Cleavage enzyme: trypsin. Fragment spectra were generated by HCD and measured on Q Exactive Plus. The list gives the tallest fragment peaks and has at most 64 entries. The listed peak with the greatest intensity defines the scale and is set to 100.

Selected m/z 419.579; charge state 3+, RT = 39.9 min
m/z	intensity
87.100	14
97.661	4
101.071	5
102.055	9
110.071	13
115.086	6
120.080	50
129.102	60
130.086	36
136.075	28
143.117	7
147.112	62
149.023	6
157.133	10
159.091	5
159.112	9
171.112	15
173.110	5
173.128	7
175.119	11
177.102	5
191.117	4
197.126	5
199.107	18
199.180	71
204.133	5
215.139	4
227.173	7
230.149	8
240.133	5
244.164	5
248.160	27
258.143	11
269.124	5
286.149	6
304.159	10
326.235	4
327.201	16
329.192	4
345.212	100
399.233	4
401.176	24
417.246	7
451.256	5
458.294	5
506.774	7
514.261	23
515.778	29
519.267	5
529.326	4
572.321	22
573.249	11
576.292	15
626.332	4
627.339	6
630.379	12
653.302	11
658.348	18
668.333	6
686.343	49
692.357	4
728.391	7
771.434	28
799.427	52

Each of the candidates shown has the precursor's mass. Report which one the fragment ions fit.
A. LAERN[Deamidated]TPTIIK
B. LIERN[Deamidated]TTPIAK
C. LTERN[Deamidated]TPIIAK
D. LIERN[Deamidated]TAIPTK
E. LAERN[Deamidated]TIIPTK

Answer: D (LIERN[Deamidated]TAIPTK). b and y ions with a match: 3 for A, 9 for B, 3 for C, 13 for D and 8 for E.

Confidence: 0.99
Annotation: {"147.112": "y(1)", "248.160": "y(2)", "345.212": "y(3)", "173.110": "y(3)^2+", "458.294": "y(4)", "630.379": "y(6)", "451.256": "y(8)^2+", "515.778": "y(9)^2+", "572.321": "y(10)^2+", "227.173": "b(2)", "627.339": "b(5)", "728.391": "b(6)", "799.427": "b(7)", "129.102": "y(1)-H2O", "130.086": "y(1)-NH3", "230.149": "y(2)-H2O", "327.201": "y(3)-H2O", "506.774": "y(9)-H2O^2+", "199.180": "a(2)", "771.434": "a(7)", "171.112": "int PT-CO", "199.107": "int PT", "286.149": "int ER", "399.233": "int IER", "401.176": "int ERN[Deamidated]", "514.261": "int IERN[Deamidated]", "102.055": "imm(E)"}